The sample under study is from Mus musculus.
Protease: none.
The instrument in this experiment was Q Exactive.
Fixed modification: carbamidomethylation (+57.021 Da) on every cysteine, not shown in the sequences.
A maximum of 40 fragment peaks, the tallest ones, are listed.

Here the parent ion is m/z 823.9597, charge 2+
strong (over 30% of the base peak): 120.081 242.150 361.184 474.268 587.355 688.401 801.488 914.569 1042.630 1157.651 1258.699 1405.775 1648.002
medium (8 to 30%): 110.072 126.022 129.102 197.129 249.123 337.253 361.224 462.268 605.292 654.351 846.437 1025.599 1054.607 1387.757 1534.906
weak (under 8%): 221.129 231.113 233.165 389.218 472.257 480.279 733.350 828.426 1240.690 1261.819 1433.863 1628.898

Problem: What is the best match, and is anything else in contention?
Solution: AGIFTDQLLTLLRGE
How sure: almost certain

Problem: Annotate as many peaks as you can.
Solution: imm. F (120.081), internal-FT-CO (221.129), internal-FT-H2O (231.113), b3 (242.150), internal-FT (249.123), y3 (361.184), a4 (361.224), b4 (389.218), b5-H2O (472.257), y4 (474.268), y5 (587.355), b6 (605.292), y6 (688.401), b7 (733.350), y7 (801.488), b8-H2O (828.426), b8 (846.437), y8 (914.569), y9-NH3 (1025.599), y9 (1042.630), y10 (1157.651), y11-H2O (1240.690), y11 (1258.699), y12-H2O (1387.757), y12 (1405.775)

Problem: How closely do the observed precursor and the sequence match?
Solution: The m/z calculates to 823.9592, so the error is +0.6 ppm.

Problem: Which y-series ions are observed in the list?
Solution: y3, y4, y5, y6, y7, y8, y9, y10, y11 and y12.